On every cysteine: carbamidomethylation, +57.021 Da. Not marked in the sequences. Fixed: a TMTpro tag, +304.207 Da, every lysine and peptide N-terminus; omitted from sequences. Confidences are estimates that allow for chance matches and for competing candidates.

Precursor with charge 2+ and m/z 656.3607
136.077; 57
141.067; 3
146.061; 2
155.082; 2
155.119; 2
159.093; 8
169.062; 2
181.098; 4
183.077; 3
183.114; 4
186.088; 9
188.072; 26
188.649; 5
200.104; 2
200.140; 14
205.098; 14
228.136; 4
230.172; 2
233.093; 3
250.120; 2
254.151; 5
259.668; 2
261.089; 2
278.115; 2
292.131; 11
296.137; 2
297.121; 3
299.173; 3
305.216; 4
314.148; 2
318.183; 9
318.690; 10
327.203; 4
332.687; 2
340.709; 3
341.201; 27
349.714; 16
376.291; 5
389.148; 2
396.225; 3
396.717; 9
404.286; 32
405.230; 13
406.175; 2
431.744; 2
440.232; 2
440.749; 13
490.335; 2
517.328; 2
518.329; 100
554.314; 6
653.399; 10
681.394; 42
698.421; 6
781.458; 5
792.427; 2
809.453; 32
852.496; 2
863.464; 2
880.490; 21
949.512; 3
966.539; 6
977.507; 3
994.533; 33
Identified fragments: 205.098 = y1 +W | 318.183 = y2 +I | 404.286 = b1 +V | 518.329 = b2 +N | 681.394 = b3 +Y | 809.453 = b4 +Q | 880.490 = b5 +A | 994.533 = b6 +N | 792.427 = b4-NH3 | 863.464 = b5-NH3 | 977.507 = b6-NH3 | 376.291 = a1 | 490.335 = a2 | 653.399 = a3 | 781.458 = a4 | 852.496 = a5 | 966.539 = a6 | 186.088 = int(AN) | 200.104 = int(QA) | 200.140 = int(NI-CO) | 228.136 = int(NI) | 250.120 = int(NY-CO) | 278.115 = int(NY) | 292.131 = int(YQ) | 299.173 = int(ANI) | 314.148 = int(QAN) | 406.175 = int(NYQ) | 136.077 = immonium Y | 159.093 = immonium W | 305.216 = whole tag
Best hit: VNYQANIW, probability 90%
Mods: only the fixed ones; Molecular formula: C55[13C]7H91N13[15N]2O16; Calculated mass: 1310.6944 Da; Mass error: +9.5 ppm; Matched intensity: 70%; Backbone bonds with an ion: 7 of 7; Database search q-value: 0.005; From protein: S-methyl-5'-thioadenosine phosphorylase (MTAP, Q13126); Measured neutral mass: 1310.707 Da; Order taken from the database: none

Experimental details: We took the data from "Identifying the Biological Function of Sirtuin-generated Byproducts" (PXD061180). Organism of origin: Homo sapiens. The sample: strain: HCT116; material: cell lysate; extract: soluble fraction after 48-58 °C heat gradient; multiplexed treatments: water control, O-acetyl-ADP-ribose, ADP-ribose, nicotinamide, NAD, AMP (1 mM each). Digestion protease: trypsin. Data were collected with HCD fragmentation on Orbitrap Fusion Lumos.